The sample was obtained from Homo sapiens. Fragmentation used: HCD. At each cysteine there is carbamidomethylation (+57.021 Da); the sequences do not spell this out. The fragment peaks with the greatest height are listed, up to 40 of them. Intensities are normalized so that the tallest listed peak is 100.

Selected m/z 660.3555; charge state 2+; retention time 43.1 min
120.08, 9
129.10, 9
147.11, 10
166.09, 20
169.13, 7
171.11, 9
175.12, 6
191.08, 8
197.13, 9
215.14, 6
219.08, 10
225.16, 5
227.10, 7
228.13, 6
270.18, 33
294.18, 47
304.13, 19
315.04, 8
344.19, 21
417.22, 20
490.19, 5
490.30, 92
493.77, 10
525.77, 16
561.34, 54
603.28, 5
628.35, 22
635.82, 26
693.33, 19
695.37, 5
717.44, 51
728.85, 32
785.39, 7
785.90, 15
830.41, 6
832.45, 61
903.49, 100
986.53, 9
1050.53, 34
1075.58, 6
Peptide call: LGVM(ox)ADGVAPVFK
ID confidence: near certain, 99%
Mods: oxidation on M4; Molecular formula: C60H98N14O17S; Calculated monoisotopic mass: 1318.6955 Da; Backbone bonds with an ion: 9 of 12; Organism: Homo sapiens; Observed mass: 1318.696 Da; Order not fixed by the main ion series: L1-G2, G7-V8, P10-V11
Ion assignments: 903.49 (y9), 490.30 (y4), 832.45 (y8), 561.34 (y5), 717.44 (y7), 294.18 (y2), 1050.53 (y10), 270.18 (b3), 628.35 (p-CH4SO(2+)), 417.22 (b4), 304.13 (internal GVM(ox)), 525.77 (y10(2+)), 219.08 (internal M(ox)A), 147.11 (y1), 493.77 (y10-CH4SO(2+)), 120.08 (F immonium), 171.11 (b2), 986.53 (y10-CH4SO), 129.10 (y1-H2O), 197.13 (internal PV), 191.08 (internal M(ox)A-CO), 169.13 (internal PV-CO), 830.41 (b9), 228.13 (internal GVA), 695.37 (b8-CH4SO), 603.28 (b6)